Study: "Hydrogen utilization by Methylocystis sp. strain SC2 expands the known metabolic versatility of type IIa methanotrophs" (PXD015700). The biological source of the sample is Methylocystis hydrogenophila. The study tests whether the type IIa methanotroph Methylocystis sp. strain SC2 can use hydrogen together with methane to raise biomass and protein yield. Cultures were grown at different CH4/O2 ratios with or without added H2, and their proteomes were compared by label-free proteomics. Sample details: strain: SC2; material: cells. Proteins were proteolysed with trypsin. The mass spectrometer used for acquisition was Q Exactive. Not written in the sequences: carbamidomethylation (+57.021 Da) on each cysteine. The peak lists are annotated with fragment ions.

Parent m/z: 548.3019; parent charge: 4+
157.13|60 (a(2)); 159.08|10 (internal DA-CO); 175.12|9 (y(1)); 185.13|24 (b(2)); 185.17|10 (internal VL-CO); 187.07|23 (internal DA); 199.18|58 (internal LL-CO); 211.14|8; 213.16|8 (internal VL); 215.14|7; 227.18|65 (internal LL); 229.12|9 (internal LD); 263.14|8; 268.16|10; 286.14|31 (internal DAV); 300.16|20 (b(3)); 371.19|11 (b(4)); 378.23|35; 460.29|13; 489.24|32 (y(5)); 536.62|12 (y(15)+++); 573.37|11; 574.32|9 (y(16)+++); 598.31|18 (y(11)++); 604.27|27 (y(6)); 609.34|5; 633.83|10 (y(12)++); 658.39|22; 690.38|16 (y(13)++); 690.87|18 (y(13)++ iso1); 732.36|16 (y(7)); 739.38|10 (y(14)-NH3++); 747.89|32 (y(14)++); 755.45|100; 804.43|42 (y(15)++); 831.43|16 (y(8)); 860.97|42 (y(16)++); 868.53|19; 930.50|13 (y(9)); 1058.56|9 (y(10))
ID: ALDAVLLDLAHQVVKDGEGAR
Conf.: 99%
Theoretical neutral mass: 2189.1804 Da; Mass error: -0.9 ppm; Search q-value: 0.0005; Residues whose order the peaks leave open: A1-L2, G17-A20